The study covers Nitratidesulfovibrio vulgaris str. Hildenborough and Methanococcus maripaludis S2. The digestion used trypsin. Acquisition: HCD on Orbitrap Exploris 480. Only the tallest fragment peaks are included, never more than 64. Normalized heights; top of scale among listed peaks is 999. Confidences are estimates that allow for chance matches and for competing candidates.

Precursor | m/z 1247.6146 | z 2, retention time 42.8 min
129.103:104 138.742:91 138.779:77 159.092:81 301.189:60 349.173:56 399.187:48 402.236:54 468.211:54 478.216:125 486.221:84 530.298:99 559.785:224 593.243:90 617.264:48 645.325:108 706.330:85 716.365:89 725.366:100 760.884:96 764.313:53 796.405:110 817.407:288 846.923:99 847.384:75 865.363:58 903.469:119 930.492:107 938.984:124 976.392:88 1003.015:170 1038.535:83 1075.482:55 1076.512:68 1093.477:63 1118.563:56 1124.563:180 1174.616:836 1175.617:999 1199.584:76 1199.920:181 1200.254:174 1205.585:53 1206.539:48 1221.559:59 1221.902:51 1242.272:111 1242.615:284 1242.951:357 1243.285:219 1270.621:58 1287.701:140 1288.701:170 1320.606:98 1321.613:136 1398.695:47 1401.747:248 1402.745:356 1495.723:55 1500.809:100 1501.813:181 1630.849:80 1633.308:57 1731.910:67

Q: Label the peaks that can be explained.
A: y(1)-H2O = 129.10; y(3) = 301.19; b(4)-H2O = 399.19; y(4) = 402.24; b(5)-H2O = 486.22; y(5) = 530.30; b(6)-H2O = 617.26; y(6) = 645.33; y(7) = 716.37; b(7) = 764.31; y(8) = 817.41; b(8) = 865.36; y(9) = 930.49; b(9)-H2O = 976.39; b(10) = 1093.48; y(11) = 1174.62; y(11) isotope = 1175.62; y(12) = 1287.70; y(12) isotope = 1288.70; b(12) = 1320.61; b(12) isotope = 1321.61; y(13) = 1401.75; y(13) isotope = 1402.75; y(14) = 1500.81; y(14) isotope = 1501.81

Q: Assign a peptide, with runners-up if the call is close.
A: DLSTSMETEVNLPFITADQTGPK
Est. probability: 99%
Alternative assignments: nothing close

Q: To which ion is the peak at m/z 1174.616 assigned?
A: At m/z 1174.616: y(11), corresponding to the last 11 residues (PFITADQTGPK), charge 1+.

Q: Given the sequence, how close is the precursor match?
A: Theoretical m/z = 1247.6045, thus error = +8.1 ppm.

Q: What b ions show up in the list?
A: b7, b8, b10 and b12.

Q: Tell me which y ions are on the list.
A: y3, y4, y5, y6, y7, y8, y9, y11, y12, y13 and y14.